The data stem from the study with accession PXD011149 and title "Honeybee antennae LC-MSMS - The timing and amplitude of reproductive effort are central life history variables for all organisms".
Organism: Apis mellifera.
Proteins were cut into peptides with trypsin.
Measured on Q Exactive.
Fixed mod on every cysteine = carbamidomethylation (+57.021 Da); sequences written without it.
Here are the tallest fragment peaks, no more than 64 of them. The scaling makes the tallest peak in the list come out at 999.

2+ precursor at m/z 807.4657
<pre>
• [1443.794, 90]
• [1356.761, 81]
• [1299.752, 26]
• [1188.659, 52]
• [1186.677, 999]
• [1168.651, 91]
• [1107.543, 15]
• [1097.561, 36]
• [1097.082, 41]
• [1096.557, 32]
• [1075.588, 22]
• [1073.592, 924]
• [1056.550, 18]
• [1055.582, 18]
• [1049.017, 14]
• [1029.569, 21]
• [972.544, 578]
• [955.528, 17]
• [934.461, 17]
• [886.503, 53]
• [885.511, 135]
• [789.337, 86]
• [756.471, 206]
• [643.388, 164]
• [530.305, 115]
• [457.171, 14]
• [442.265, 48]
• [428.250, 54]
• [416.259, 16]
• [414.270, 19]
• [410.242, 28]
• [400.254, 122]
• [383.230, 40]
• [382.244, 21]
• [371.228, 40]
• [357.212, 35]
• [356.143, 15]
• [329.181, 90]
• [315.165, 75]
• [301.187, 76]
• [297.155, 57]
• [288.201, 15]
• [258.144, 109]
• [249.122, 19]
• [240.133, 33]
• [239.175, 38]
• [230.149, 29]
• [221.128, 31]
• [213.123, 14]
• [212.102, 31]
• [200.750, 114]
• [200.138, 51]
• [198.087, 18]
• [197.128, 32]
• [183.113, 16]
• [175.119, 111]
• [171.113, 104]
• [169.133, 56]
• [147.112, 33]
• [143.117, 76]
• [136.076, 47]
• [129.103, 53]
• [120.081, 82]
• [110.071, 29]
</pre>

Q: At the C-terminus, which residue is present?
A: It is arginine (R).

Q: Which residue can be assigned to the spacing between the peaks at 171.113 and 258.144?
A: The gap comes to 87.031. The residue that fits is serine (S), residue mass 87.032.

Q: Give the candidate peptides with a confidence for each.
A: VASGILTSEILNQLR - 99%

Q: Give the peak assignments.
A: {"a2": 143.12, "b2": 171.11, "y1": 175.12, "a3": 230.15, "b3-18": 240.13, "b3": 258.14, "y2": 288.20, "b4-18": 297.16, "b4": 315.17, "internal ASGI": 329.18, "internal SGIL": 371.23, "a5": 400.25, "b5-18": 410.24, "y3": 416.26, "b5": 428.25, "y4": 530.31, "y5": 643.39, "y6": 756.47, "y7": 885.51, "y8-17": 955.53, "y8": 972.54, "y9-18": 1055.58, "y9": 1073.59, "y10-18": 1168.65, "y10": 1186.68, "y11": 1299.75, "y13": 1443.79}

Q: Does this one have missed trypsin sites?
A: No, none.

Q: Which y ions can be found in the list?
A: y1, y2, y3, y4, y5, y6, y7, y8, y9, y10, y11 and y13.

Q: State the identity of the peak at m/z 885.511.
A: Identity of m/z 885.511: y7 - the last 7 residues (EILNQLR), charge 1+.

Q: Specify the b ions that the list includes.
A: b2, b3, b4 and b5.